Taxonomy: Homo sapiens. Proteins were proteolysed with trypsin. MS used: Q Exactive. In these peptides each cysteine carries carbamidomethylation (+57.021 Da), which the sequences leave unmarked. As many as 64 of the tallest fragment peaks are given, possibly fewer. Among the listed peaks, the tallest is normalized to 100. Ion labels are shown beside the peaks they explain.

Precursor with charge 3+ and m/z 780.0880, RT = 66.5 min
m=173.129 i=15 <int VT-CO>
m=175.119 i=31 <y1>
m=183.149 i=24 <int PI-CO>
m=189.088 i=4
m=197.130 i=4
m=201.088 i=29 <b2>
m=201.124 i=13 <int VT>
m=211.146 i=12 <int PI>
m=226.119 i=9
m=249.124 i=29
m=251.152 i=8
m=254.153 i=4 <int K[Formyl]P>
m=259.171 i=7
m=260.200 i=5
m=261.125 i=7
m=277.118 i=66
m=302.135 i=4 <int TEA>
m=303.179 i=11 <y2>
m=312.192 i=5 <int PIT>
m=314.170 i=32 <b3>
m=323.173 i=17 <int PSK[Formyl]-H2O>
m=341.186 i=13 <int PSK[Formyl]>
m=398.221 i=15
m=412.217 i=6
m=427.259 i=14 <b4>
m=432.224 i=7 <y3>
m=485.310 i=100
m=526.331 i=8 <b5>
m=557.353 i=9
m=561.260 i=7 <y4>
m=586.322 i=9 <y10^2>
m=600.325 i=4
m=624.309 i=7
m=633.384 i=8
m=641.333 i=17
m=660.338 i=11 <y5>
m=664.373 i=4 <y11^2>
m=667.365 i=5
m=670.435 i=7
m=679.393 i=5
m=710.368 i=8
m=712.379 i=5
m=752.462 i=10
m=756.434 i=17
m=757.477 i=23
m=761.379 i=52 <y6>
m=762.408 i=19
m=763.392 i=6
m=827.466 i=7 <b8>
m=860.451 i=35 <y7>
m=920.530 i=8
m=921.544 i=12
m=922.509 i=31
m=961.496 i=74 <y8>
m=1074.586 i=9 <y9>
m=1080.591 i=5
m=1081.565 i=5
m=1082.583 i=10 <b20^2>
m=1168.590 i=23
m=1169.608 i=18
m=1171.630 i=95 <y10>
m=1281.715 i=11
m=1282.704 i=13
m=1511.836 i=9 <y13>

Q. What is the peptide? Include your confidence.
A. AELLVTEAPSK[Formyl]PITVTVEEQR, good

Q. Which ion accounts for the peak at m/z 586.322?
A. The ion observed at m/z 586.322 is y10^2. It represents the last 10 residues (PITVTVEEQR), charge 2+.